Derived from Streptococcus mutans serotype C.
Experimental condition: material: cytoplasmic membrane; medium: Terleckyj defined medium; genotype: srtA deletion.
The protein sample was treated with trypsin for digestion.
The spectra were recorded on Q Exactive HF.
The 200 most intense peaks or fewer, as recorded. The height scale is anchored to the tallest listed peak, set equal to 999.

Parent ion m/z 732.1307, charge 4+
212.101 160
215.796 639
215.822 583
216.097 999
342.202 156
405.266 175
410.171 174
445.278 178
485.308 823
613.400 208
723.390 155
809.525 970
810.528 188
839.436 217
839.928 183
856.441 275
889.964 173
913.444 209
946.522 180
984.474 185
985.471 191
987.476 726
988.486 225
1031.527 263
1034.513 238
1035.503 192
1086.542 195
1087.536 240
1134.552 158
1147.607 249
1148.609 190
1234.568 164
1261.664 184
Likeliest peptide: TNFFDIKPEDFELLDYEPVKPQLK - 60%
Precursor neutral mass: 2924.494 Da
Fragment assignments: b2 216.097, internal-LLD 342.202, y7 2+ 405.266, internal-FFD 410.171, y4 485.308, y5 613.400, y7 809.525, y7 M+1 810.528, b16-H2O 2+ 985.471